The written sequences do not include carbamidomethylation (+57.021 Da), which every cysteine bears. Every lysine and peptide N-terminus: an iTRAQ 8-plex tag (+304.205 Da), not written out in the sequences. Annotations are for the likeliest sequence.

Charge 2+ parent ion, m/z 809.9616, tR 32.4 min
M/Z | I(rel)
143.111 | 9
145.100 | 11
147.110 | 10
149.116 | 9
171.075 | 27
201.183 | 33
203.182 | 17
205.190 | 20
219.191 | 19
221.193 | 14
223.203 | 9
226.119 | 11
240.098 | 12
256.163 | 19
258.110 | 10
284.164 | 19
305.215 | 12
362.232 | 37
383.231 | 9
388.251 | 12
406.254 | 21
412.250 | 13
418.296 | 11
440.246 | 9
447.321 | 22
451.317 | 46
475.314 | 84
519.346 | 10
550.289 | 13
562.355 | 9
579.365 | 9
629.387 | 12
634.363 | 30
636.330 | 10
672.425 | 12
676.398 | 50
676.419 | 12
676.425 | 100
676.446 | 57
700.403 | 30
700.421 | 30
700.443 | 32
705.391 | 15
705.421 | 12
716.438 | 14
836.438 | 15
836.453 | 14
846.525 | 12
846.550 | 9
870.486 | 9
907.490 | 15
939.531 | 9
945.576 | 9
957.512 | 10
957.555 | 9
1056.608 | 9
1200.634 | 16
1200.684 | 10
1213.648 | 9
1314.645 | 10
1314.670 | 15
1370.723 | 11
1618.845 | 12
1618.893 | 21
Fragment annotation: 451.32 = y1, 1213.65 = y8, 406.25 = b1, 519.35 = b2, 634.36 = b3, 705.42 = b4, 836.45 = b5, 907.49 = b6, 305.22 = whole tag
Suggested sequence: TLDAMAFNK
Reliability: strong
Mods: only the fixed ones; Monoisotopic mass: 1617.9010 Da; Error: +4.7 ppm; Share of listed intensity explained: 14%; Cleavages seen: 7 of 8; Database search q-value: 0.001; From protein: Beta-hexosaminidase subunit beta (HEXB, P49614); Neutral mass: 1617.909 Da; Order not fixed by the main ion series: F7-N8

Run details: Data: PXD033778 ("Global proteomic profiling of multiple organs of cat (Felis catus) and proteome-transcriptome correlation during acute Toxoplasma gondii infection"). Taxon: Felis catus. Conditions of this sample: time: 7 days post-infection. Protein cleavage by trypsin. Acquired on TripleTOF 5600.